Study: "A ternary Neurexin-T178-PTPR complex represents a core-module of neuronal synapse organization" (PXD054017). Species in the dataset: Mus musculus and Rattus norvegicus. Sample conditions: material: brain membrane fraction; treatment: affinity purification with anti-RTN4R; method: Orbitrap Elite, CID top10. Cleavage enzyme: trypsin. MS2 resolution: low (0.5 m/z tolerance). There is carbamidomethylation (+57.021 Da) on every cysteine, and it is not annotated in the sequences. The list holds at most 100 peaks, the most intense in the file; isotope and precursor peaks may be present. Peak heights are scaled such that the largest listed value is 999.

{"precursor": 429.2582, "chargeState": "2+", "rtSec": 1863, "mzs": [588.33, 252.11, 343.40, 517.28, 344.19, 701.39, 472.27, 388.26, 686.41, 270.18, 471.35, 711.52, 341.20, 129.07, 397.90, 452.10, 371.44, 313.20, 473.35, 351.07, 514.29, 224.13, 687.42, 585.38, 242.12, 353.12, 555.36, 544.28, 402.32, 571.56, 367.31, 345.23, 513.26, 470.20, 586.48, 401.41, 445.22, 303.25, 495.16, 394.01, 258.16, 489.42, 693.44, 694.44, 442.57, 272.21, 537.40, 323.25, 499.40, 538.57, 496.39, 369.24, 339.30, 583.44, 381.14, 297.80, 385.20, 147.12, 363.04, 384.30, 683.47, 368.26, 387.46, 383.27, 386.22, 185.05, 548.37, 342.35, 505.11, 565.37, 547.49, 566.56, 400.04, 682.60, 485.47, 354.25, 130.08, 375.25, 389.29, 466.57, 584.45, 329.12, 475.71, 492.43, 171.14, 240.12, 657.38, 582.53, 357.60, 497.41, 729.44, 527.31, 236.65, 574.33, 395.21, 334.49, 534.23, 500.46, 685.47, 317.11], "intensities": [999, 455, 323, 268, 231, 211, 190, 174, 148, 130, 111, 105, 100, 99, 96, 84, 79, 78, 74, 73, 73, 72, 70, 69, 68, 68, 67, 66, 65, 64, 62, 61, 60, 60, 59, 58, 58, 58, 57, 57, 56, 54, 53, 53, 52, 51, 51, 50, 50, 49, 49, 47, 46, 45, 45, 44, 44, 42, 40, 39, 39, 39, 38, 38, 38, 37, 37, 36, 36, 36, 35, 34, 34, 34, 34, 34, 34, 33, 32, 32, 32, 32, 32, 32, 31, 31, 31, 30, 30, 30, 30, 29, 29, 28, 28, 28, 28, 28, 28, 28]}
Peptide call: (+27.99)-KLAELQK (0.80); or K(+27.99)LAELQK (0.10)
Positional isomers that this scan does not fully resolve.
Measured neutral mass: 856.502 Da
What each peak is for the leading candidate:
m/z 129.07: a1 or y1-18
m/z 147.12: y1
m/z 252.11: b2-18
m/z 270.18: b2
m/z 313.20: a3
m/z 323.25: b3-18
m/z 341.20: b3
m/z 388.26: y3
m/z 389.29: y3 iso1
m/z 470.20: b4
m/z 517.28: y4
m/z 565.37: b5-18
m/z 583.44: b5
m/z 588.33: y5
m/z 693.44: b6-18
m/z 701.39: y6
m/z 711.52: b6